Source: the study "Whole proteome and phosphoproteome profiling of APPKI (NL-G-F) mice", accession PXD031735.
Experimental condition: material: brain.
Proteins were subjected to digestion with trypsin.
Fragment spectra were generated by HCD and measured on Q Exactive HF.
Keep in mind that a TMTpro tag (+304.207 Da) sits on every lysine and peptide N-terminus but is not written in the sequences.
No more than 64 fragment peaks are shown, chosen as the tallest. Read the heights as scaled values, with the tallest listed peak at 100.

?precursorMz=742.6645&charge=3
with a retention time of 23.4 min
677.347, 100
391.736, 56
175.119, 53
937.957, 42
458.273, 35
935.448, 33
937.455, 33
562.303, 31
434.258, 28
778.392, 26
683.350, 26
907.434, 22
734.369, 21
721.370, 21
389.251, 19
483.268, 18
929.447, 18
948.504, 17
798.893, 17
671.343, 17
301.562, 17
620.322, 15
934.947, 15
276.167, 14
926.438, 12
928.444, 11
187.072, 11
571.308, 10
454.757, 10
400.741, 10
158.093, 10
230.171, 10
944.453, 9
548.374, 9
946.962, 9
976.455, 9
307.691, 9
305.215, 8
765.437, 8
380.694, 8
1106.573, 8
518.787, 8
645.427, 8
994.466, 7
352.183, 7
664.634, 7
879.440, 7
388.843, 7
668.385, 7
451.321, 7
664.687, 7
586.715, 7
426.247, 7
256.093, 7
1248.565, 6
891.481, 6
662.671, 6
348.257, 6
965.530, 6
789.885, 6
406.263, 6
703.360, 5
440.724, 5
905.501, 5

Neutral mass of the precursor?
The m/z less the proton mass (1.00728), all multiplied by 3, is 2224.972 Da.

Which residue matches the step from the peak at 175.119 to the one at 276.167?
gap=101.048; residue=threonine (T); residue mass=101.048

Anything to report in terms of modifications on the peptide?
Yes. Present: phosphorylation on S11 and phosphorylation on S15.

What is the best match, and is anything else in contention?
EEGTGESAGGS[Phospho]PARS[Phospho]LTR - strong, 95%

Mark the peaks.
mz,ion
158.093,y1-NH3
175.119,y1
276.167,y2
305.215,tag ion
307.691,y5-H3PO4++
389.251,y3
391.736,y7-H3PO4++
406.263,a1
434.258,b1
440.724,y7++
458.273,y4-H3PO4
620.322,b3
703.360,b4-H2O
721.370,b4
778.392,b5
879.440,a6
907.434,b6
976.455,b7-H2O
994.466,b7
1248.565,b11-H3PO4

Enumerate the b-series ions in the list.
b1, b3, b4, b5, b6 and b7.

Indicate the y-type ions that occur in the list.
y1, y2, y3 and y7.

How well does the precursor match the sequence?
Theoretical m/z 742.6635; mass error +1.3 ppm.